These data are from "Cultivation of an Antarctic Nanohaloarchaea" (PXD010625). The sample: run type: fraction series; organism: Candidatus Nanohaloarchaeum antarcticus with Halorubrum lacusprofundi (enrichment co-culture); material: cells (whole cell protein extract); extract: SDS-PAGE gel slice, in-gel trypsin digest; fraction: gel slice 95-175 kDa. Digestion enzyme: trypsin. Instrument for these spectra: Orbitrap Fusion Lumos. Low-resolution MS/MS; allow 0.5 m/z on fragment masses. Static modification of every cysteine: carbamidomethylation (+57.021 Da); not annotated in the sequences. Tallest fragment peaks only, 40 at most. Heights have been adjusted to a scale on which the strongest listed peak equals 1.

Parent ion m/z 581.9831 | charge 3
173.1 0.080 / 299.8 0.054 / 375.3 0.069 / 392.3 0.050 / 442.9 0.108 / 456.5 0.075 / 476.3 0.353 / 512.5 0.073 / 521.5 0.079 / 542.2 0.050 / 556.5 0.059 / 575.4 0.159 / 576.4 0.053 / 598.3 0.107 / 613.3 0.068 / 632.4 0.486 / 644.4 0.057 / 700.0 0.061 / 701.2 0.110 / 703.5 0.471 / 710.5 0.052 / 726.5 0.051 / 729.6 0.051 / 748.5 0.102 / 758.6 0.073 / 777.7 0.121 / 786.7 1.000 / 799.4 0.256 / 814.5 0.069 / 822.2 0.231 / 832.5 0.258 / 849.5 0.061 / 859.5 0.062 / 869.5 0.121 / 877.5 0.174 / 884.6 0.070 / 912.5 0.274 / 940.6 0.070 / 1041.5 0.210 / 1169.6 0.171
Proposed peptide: TAGNLRDALEAGVTTVR
Assignment confidence: 99%
Mods: none | Elemental formula: C72H126N24O26 | Calculated monoisotopic mass: 1742.9275 Da | Matched intensity: 75% | Bonds covered: 12 of 16 | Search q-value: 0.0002 | Observed mass: 1742.927 Da | Order taken from the database: G3-N4, D7-A8, T15-R17
Matched peaks:
173.1 → b_2
375.3 → y_3
476.3 → y_4
512.5 → b_10-H2O²⁺
521.5 → b_10²⁺
575.4 → y_5
576.4 → y_5 M+1
613.3 → b_6
632.4 → y_6
644.4 → y_12²⁺
701.2 → y_13²⁺
703.5 → y_7
710.5 → b_7-H2O
786.7 → y_15²⁺
799.4 → b_8
814.5 → y_8-H2O
822.2 → y_16²⁺
832.5 → y_8
912.5 → b_9
1041.5 → b_10
1169.6 → b_12